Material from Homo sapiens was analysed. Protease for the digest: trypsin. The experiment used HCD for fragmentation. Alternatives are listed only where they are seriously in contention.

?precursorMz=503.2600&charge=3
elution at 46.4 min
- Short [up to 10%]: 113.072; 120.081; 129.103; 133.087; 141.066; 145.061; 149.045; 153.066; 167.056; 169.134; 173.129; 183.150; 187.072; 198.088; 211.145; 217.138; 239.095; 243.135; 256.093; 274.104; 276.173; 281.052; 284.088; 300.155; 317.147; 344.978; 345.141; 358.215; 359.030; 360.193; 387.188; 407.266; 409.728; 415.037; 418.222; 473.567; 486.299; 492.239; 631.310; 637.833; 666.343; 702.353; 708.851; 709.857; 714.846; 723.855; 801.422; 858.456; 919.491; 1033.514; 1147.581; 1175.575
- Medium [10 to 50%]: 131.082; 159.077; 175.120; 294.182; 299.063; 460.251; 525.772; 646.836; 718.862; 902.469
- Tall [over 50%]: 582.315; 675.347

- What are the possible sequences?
  ASGELMTVARWMR (0.90)

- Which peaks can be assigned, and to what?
  131.082 = a2 | 141.066 = b2-H2O | 145.061 = int(SG) | 159.077 = b2 | 175.120 = y1 | 187.072 = int(GE) | 198.088 = b3-H2O | 243.135 = int(EL) | 256.093 = int(SGE-H2O) | 274.104 = int(SGE) | 300.155 = int(GEL) | 317.147 = a4 | 345.141 = b4 | 360.193 = y5²⁺ | 387.188 = int(SGEL) | 409.728 = y6²⁺ | 460.251 = y7²⁺ | 492.239 = y3 | 525.772 = y8²⁺ | 582.315 = y9²⁺ | 631.310 = y4-NH3 | 637.833 = y10-H2O²⁺ | 646.836 = y10²⁺ | 666.343 = y11-H2O²⁺ | 675.347 = y11²⁺ | 702.353 = y5-NH3 | 709.857 = y12-H2O²⁺ | 718.862 = y12²⁺ | 801.422 = y6-NH3 | 902.469 = y7-NH3 | 919.491 = y7 | 1033.514 = y8-NH3

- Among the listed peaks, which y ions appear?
  y1, y3, y5, y6, y7, y8, y9, y10, y11 and y12.

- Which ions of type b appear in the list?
  b2 and b4.

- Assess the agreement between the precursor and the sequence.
  Computed m/z 503.2551, giving +9.7 ppm error.

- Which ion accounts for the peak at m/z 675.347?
  At m/z 675.347: y11²⁺, corresponding to the last 11 residues (GELMTVARWMR), charge 2+.